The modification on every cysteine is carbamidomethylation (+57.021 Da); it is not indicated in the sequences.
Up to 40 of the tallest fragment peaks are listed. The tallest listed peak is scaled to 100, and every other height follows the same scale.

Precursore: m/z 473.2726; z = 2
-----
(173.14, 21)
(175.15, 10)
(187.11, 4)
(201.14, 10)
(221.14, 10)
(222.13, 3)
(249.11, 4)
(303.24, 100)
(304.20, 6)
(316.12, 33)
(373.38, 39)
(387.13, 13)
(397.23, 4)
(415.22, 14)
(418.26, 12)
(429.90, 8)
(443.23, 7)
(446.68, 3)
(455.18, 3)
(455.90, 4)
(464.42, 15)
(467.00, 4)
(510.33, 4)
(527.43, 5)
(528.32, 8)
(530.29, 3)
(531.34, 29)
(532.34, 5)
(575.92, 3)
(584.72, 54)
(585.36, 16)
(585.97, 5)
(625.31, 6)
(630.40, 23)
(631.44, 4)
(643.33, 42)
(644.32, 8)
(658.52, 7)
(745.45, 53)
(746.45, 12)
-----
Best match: SLDVLDKR (confidence 99%)
Mods: none
Chemical formula: C40H72N12O14
Calculated mass: 944.5291 Da
Error: +1.6 ppm
Intensity explained: 75%
Backbone bonds with an ion: 7 of 7
Observed mass: 944.531 Da
Termini: one end was not made by the enzyme
Order taken from the database: none
Peak identities:
-----
(173.14, 21) <a2>
(175.15, 10) <y1>
(187.11, 4) <unassigned>
(201.14, 10) <b2>
(221.14, 10) <unassigned>
(222.13, 3) <unassigned>
(249.11, 4) <unassigned>
(303.24, 100) <y2>
(304.20, 6) <unassigned>
(316.12, 33) <b3>
(373.38, 39) <y6 2+>
(387.13, 13) <unassigned>
(397.23, 4) <b4-H2O>
(415.22, 14) <b4>
(418.26, 12) <y3>
(429.90, 8) <y7 2+>
(443.23, 7) <unassigned>
(446.68, 3) <unassigned>
(455.18, 3) <unassigned>
(455.90, 4) <unassigned>
(464.42, 15) <precursor-H2O 2+>
(467.00, 4) <unassigned>
(510.33, 4) <b5-H2O>
(527.43, 5) <unassigned>
(528.32, 8) <b5>
(530.29, 3) <unassigned>
(531.34, 29) <y4>
(532.34, 5) <y4 iso1>
(575.92, 3) <unassigned>
(584.72, 54) <unassigned>
(585.36, 16) <unassigned>
(585.97, 5) <unassigned>
(625.31, 6) <b6-H2O>
(630.40, 23) <y5>
(631.44, 4) <y5 iso1>
(643.33, 42) <b6>
(644.32, 8) <b6 iso1>
(658.52, 7) <unassigned>
(745.45, 53) <y6>
(746.45, 12) <y6 iso1>
-----

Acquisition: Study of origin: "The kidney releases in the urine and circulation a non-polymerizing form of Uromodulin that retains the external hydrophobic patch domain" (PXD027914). The sample was taken from Homo sapiens. Experimental condition: method: Orbitrap Fusion Lumos, trypsin digest, CID. The peptides come from proteins digested with trypsin. Precursor fragmentation: CID. Fragment m/z values are accurate only to about 0.5.